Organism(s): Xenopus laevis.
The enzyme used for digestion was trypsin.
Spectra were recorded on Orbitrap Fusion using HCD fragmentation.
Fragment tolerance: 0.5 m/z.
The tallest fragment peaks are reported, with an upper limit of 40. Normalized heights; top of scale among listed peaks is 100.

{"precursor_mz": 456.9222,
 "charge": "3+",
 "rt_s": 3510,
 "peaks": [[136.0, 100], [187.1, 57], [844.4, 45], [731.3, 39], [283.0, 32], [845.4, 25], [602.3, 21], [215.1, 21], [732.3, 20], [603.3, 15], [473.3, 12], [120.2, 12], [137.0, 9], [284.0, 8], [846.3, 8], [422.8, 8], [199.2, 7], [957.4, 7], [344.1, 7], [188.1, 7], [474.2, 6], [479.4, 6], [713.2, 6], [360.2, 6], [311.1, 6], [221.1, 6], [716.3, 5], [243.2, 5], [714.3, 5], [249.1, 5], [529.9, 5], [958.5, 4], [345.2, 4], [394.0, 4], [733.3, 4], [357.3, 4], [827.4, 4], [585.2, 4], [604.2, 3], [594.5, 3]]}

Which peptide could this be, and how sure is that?
YFTIIEELRGK, 0.99

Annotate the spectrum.
120.2: imm. F | 136.0: imm. Y | 187.1: y2-17 | 283.0: a2 | 311.1: b2 | 357.3: y6-18^2 | 360.2: y3 | 394.0: b3-18 | 422.8: y7^2 | 473.3: y4 | 479.4: y8^2 | 529.9: y9^2 | 585.2: y5-17 | 602.3: y5 | 731.3: y6 | 732.3: y6 M+1 | 827.4: y7-17 | 844.4: y7 | 845.4: y7 M+1 | 957.4: y8 | 958.5: y8 M+1

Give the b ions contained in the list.
b2.

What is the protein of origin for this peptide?
Keratin, type I cytoskeletal 19 (krt19.S, Q05AX6), residues 169 to 179 (other genes whose proteins hold it: 1).

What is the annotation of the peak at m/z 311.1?
The ion at m/z 311.1 is b2, corresponding to the first 2 residues (YF), charge 1+.

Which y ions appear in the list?
y3, y4, y5, y6, y7, y8 and y9.